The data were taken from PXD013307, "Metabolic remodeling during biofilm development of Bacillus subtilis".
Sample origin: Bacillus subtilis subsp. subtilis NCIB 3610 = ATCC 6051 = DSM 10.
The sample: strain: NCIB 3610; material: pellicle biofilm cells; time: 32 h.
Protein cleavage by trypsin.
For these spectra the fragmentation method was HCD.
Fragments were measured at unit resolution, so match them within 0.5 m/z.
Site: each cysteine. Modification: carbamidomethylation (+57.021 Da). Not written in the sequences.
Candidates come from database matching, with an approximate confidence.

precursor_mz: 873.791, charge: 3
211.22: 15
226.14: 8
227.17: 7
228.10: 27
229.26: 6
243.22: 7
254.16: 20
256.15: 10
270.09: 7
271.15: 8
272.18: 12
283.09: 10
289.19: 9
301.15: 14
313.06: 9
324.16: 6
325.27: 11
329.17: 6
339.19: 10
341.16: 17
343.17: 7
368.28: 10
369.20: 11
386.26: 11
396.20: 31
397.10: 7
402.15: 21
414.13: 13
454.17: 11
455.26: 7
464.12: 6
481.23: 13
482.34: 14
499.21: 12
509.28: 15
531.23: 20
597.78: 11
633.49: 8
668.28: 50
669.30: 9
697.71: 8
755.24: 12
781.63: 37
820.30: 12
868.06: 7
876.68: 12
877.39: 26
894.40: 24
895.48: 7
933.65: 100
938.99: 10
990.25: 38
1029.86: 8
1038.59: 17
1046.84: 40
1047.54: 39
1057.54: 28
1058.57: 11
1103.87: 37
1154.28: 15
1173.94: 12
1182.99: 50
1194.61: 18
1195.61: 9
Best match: AALGTINILNEDEAHYLIHELNR (prob. 99%)
Modifications: none; Theoretical neutral mass: 2618.3453 Da; Cleavages seen: 16 of 22; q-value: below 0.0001; Organism: Bacillus subtilis; Observed mass: 2618.351 Da
Marked peaks: 289.19 = y2+; 402.15 = y3+; 531.23 = y4+; 668.28 = y5+; 894.40 = y7+; 1057.54 = y8+; 1194.61 = y9+; 597.78 = y9++; 633.49 = y10++; 755.24 = y12++; 820.30 = y13++; 933.65 = y15++; 990.25 = y16++; 1046.84 = y17++; 1103.87 = y18++; 1154.28 = y19++; 1182.99 = y20++; 256.15 = b3+; 313.06 = b4+; 414.13 = b5+; 271.15 = y2-H2O+; 396.20 = b5-H2O+; 509.28 = b6-H2O+; 228.10 = a3+; 781.63 = b15++ or y6+; 877.39 = y14++ or y7-NH3+; 397.10 = b5-H2O+ isotope; 669.30 = y5+ isotope; 895.48 = y7+ isotope; 1058.57 = y8+ isotope; 1195.61 = y9+ isotope